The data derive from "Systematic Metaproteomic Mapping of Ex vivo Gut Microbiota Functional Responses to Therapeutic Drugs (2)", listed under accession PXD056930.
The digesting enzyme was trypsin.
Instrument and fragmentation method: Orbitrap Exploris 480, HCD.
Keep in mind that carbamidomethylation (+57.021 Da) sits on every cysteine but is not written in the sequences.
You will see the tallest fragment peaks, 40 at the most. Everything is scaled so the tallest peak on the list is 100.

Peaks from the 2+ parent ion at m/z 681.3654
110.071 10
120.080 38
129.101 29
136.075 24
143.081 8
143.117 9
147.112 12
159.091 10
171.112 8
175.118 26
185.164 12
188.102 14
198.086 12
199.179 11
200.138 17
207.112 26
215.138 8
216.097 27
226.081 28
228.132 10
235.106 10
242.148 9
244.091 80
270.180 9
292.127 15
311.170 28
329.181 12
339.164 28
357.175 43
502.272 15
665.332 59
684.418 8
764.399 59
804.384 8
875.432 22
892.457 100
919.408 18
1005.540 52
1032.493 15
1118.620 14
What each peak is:
136.075 imm Y
175.118 y1
200.138 internal-NL-28
216.097 a2
226.081 b2-18
228.132 internal-NL
242.148 internal-LQ
244.091 b2
292.127 internal-YQ
329.181 a3
339.164 b3-18
357.175 b3
502.272 y4
665.332 y5
764.399 y6
875.432 y7-17
892.457 y7
1005.540 y8
1118.620 y9
Match: ENLLQVYQQAR [99%]
Mods: none
Intensity explained: 68%
Specificity: one end was not made by the enzyme